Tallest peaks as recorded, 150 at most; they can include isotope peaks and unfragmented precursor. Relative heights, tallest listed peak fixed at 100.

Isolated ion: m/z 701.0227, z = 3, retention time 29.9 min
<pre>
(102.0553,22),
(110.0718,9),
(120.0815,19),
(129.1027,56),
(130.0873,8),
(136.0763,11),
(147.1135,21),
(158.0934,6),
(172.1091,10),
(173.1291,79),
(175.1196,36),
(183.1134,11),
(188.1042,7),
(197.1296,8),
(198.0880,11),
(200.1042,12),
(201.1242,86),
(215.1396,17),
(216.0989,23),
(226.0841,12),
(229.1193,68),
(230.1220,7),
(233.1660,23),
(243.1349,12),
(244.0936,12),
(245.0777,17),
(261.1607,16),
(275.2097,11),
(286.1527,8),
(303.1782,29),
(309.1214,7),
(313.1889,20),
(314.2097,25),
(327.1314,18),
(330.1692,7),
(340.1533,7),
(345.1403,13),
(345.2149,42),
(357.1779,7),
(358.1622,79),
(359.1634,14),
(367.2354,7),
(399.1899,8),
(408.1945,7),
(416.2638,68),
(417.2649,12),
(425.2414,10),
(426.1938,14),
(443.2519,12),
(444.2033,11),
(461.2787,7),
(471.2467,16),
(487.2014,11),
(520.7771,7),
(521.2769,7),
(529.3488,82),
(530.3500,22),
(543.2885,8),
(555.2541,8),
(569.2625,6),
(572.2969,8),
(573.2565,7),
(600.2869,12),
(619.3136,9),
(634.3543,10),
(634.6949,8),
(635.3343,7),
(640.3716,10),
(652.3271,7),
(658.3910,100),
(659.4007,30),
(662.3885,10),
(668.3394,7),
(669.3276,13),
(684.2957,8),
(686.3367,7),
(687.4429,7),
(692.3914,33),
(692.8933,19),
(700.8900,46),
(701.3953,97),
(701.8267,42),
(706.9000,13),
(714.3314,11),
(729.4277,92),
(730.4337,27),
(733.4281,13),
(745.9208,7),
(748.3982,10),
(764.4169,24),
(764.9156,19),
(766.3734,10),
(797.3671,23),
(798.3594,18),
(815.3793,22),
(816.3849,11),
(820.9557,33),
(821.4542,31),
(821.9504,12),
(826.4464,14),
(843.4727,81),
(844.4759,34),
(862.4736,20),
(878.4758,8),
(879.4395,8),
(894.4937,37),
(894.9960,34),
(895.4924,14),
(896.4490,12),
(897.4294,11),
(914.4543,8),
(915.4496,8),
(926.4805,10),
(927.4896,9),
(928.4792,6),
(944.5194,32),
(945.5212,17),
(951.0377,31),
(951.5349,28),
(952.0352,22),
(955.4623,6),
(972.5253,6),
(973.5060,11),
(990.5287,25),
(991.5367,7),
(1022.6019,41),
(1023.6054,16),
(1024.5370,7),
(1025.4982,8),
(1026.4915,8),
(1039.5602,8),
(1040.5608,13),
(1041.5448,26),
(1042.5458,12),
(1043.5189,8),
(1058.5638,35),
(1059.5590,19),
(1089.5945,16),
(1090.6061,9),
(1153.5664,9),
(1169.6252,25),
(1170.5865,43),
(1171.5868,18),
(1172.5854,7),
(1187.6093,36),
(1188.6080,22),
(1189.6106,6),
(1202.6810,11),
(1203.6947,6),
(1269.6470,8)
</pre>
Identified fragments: y_1+ = 175.1196 | y_2+ = 303.1782 | y_3+ = 416.2638 | y_4+ = 529.3488 | y_5+ = 658.3910 | y_6+ = 729.4277 | y_7+ = 843.4727 | y_8+ = 944.5194 | y_9+ = 1058.5638 | y_10+ = 1187.6093 | b_2+ = 229.1193 | b_3+ = 358.1622 | b_4+ = 471.2467 | b_5+ = 600.2869 | b_6+ = 714.3314 | b_7+ = 815.3793 | b_8+ = 914.4543 | y_1-NH3+ = 158.0934 | y_2-NH3+ = 286.1527 | y_7-NH3+ = 826.4464 | y_9-H2O+ = 1040.5608 | y_9-NH3+ = 1041.5448 | y_9-H2O++ = 520.7771 | y_9-NH3++ = 521.2769 | y_10-NH3+ = 1170.5865 | y_11-NH3+ = 1269.6470 | y_11-NH3++ = 635.3343 | b_3-H2O+ = 340.1533 | b_7-H2O+ = 797.3671 | b_7-NH3+ = 798.3594 | b_8-NH3+ = 897.4294 | a_2+ = 201.1242 | a_3+ = 330.1692 | a_4+ = 443.2519 | a_5+ = 572.2969 | a_6+ = 686.3367 | internal NT-CO = 188.1042 | internal NT-H2O = 198.0880 | internal EI-CO = 215.1396 | internal NT = 216.0989 | internal EN-H2O = 226.0841 | internal EI = 243.1349 | internal EN = 244.0936 | internal DE = 245.0777 | internal ENT-H2O = 327.1314 | internal ENT = 345.1403 | internal IEN = 357.1779 | internal DEIE = 487.2014 | E immonium = 102.0553 | b_2+ 13C = 230.1220 | b_3+ 13C = 359.1634 | y_3+ 13C = 417.2649 | y_4+ 13C = 530.3500 | y_6+ 13C = 730.4337 | b_7+ 13C = 816.3849 | y_7+ 13C = 844.4759 | b_8+ 13C = 915.4496 | y_8+ 13C = 945.5212 | y_9-NH3+ 13C = 1042.5458 | y_9+ 13C = 1059.5590 | y_10-NH3+ 13C = 1171.5868 | y_10-NH3+ 13C2 = 1172.5854 | y_10+ 13C = 1188.6080 | y_10+ 13C2 = 1189.6106
Ranking:
  LDEIENTVENTNAEIIQR (secure)
Modified residues: none
Chemical formula: C87H145N25O35
Monoisotopic mass: 2100.0335 Da
Mass error: +6.1 ppm
Cleavages seen: 16 of 17
Protein match: Tetrahydromethanopterin S-methyltransferase subunit G (mtrG, Q6LWY8)
Residues: 21-38
Protein's organism: Methanococcus maripaludis
Measured neutral mass: 2100.046 Da
Residues the ladder does not order: L1-D2
Further peaks fit a co-eluting peptide: SILFIDDKFPTHADLLKK (3+, m/z 701.07): y_1+ = 147.1135 | y_2+ = 275.2097 | b_3+ = 314.2097 | b_4+ = 461.2787 | y_6+ = 687.4429 | y_9+ = 1022.6019

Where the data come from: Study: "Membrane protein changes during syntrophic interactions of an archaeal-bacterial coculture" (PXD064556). Species listed for the study: Nitratidesulfovibrio vulgaris str. Hildenborough and Methanococcus maripaludis S2. Protease for the digest: trypsin. These are HCD spectra acquired on Orbitrap Exploris 480.